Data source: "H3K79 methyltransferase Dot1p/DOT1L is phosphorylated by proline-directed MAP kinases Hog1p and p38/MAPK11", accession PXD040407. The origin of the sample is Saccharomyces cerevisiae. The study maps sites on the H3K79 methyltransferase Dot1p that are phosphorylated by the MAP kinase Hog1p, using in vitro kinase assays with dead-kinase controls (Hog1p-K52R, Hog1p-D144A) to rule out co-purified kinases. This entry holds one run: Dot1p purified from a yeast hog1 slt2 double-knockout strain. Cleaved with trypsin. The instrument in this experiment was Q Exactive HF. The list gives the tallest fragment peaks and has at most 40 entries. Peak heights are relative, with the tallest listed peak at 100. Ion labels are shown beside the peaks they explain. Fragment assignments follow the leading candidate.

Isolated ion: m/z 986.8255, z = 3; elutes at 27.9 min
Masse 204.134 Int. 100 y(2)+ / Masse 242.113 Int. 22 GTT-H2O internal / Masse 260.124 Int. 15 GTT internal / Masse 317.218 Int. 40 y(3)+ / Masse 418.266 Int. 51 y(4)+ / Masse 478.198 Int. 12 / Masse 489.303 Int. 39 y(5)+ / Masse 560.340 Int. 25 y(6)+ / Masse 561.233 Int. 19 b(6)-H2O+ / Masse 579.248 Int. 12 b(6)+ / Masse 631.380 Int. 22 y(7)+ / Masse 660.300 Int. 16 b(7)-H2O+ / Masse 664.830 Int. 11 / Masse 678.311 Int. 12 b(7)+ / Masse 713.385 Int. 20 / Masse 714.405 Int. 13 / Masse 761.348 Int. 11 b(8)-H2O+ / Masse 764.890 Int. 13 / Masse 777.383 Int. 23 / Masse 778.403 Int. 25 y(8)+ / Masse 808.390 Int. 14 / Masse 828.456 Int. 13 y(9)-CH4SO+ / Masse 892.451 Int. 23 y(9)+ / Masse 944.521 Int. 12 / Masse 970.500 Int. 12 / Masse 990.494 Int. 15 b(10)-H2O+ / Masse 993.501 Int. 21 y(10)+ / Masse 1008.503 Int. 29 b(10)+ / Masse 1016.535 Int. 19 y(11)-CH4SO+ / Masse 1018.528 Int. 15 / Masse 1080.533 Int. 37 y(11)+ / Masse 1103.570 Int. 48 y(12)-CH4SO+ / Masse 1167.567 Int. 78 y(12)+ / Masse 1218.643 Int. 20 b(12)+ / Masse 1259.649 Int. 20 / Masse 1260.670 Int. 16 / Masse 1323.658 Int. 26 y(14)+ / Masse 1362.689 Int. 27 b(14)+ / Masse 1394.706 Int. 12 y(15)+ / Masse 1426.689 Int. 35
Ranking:
  TVSGSM[Oxidation]VTKTPISGTTAGVSSTNM[Oxidation]AAATIGK | 99%
Theoretical neutral mass: 2957.4686 Da
Mass error: -4.7 ppm
Matched intensity: 78%
Cleavages seen: 18 of 30
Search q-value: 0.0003
From protein: Ubiquitin carboxyl-terminal hydrolase 3 (UBP3, Q01477)
Location: 367-397
Organism: Saccharomyces cerevisiae